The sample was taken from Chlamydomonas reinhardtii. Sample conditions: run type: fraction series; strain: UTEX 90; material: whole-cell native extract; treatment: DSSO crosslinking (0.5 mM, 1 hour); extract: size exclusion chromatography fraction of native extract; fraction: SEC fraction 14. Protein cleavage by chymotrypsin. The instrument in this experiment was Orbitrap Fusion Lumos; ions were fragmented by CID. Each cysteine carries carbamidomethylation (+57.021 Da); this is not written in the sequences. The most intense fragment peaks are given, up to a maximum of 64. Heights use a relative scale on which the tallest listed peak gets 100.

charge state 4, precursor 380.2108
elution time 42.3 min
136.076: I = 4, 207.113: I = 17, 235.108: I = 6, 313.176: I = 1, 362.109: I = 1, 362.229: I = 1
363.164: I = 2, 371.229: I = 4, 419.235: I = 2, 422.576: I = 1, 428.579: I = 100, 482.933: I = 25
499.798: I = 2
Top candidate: AYGDLPKIGGGRKW, 85%
PTMs: none
Molecular formula: C70H108N20O18
Theoretical neutral mass: 1516.8150 Da
Error: -0.6 ppm
Intensity explained: 95%
Bond coverage: 4 of 13
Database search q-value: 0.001
Protein: KOW domain-containing protein (CHLRE_16g652550v5, A8J9D9)
Residues: 39-52
Organism: Chlamydomonas reinhardtii
Precursor neutral mass: 1516.814 Da
Specificity: one end was not made by the enzyme
Order not shown by the fragments: G3-D4, P6-W14
Peak identities: 499.798 = y9 2+; 371.229 = y10 3+ +L; 428.579 = y12 3+ +GD; 482.933 = y13 3+ +Y; 235.108 = b2 +AY; 207.113 = a2; 136.076 = Y immonium